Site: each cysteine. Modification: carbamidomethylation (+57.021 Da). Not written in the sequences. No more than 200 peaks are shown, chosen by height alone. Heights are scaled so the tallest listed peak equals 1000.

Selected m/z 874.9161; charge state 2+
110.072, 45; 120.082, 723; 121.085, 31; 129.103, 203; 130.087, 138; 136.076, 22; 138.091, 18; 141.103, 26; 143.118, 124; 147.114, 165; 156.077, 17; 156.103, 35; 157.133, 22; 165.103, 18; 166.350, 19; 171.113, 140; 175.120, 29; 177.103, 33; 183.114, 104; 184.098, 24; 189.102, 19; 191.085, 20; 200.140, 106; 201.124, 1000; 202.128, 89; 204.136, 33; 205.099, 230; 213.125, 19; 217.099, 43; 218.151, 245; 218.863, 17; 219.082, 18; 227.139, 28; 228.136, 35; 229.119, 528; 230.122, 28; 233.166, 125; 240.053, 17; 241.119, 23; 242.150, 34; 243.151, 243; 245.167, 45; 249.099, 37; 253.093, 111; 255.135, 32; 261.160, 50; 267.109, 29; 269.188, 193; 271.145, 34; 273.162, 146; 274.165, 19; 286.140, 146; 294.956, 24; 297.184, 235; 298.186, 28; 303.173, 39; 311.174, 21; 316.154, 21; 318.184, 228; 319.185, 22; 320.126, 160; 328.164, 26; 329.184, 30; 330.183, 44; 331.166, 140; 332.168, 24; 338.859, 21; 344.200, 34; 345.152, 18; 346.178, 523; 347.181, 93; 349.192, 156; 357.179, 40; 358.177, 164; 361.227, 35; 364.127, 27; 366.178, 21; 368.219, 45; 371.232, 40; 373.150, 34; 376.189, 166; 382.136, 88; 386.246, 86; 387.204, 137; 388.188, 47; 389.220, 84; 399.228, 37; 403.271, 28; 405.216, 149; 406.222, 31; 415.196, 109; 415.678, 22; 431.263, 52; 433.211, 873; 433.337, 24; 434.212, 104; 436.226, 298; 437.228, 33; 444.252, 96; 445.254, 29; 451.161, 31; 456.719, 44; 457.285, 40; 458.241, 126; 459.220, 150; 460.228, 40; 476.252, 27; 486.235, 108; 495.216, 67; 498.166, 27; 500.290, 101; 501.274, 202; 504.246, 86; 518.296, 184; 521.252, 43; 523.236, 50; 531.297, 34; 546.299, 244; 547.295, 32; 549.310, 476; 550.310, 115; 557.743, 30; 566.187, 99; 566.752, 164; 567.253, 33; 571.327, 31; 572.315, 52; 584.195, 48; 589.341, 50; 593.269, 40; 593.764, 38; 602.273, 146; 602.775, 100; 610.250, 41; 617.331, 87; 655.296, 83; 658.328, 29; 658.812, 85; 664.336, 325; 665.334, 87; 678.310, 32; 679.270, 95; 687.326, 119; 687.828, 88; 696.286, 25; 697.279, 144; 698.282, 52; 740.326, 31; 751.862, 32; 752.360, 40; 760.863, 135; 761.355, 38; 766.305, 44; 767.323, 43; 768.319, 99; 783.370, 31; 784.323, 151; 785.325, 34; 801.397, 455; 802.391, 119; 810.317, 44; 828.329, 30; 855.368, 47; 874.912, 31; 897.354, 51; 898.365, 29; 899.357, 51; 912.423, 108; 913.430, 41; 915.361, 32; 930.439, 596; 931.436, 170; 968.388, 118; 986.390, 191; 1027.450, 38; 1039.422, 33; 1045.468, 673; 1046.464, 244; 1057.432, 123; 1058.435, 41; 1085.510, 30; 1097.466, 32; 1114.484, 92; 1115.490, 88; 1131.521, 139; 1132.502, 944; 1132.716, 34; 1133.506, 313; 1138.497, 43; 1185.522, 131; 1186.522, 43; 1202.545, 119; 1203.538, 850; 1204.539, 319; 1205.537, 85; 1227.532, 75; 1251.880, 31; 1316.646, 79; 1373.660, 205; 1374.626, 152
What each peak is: 147.114 (y1) | 218.151 (y2) | 349.192 (y3) | 436.226 (y4) | 549.310 (y5) | 664.336 (y6) | 801.397 (y7) | 930.439 (y8) | 1045.468 (y9) | 523.236 (y9 2+) | 1132.502 (y10) | 566.752 (y10 2+) | 1203.538 (y11) | 602.273 (y11 2+) | 658.812 (y12 2+) | 687.326 (y13 2+) | 760.863 (y14 2+) | 229.119 (b2) | 376.189 (b3) | 433.211 (b4) | 546.299 (b5) | 617.331 (b6) | 129.103 (y1-H2O) | 130.087 (y1-NH3) | 200.140 (y2-H2O) | 531.297 (y5-H2O) | 912.423 (y8-H2O) | 456.719 (y8-H2O 2+) | 1027.450 (y9-H2O) | 1114.484 (y10-H2O) | 557.743 (y10-H2O 2+) | 1185.522 (y11-H2O) | 593.269 (y11-H2O 2+) | 751.862 (y14-H2O 2+) | 358.177 (b3-H2O) | 415.196 (b4-H2O) | 201.124 (a2) | 405.216 (a4) | 589.341 (a6) | 874.912 (p 2+) | 143.118 (internal GL-CO) | 171.113 (internal GL) | 177.103 (internal FG-CO) | 191.085 (internal SM-CO) | 205.099 (internal FG) | 219.082 (internal SM) | 233.166 (internal LF-CO) | 242.150 (internal GLA) | 249.099 (internal EH-H2O) | 253.093 (internal HD) | 261.160 (internal LF) | 267.109 (internal EH) | 316.154 (internal DLS) | 318.184 (internal LFG) | 329.184 (internal GLAS) | 332.168 (internal LSM) | 364.127 (internal N(+0.98)EH-H2O) | 366.178 (internal HDL) | 382.136 (internal N(+0.98)EH) | 389.220 (internal FGLA) | 110.072 (imm. H) | 120.082 (imm. F) | 121.085 (imm. F M+1) | 202.128 (a2 M+1) | 230.122 (b2 M+1) | 319.185 (internal LFG M+1) | 406.222 (a4 M+1) | 434.212 (b4 M+1) | 437.228 (y4 M+1) | 550.310 (y5 M+1) | 567.253 (y10 2+ M+1) | 602.775 (y11 2+ M+1) | 665.334 (y6 M+1) | 687.828 (y13 2+ M+1) | 752.360 (y14-H2O 2+ M+1) | 913.430 (y8-H2O M+1) | 931.436 (y8 M+1) | 1046.464 (y9 M+1) | 1115.490 (y10-H2O M+1) | 1133.506 (y10 M+1) | 1186.522 (y11-H2O M+1) | 1204.539 (y11 M+1) | 1205.537 (y11 M+2)
Peptide call: DLFGLASN(+0.98)EHDLSMAK (confidence 99%)
Mods: deamidation on N8 | Calculated monoisotopic mass: 1747.8087 Da | Explained intensity: 65% | Source protein: DCC-interacting protein 13-beta (APPL2, Q8NEU8)

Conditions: Sample origin: Homo sapiens. Protein cleavage by trypsin. Fragment ions were generated by HCD.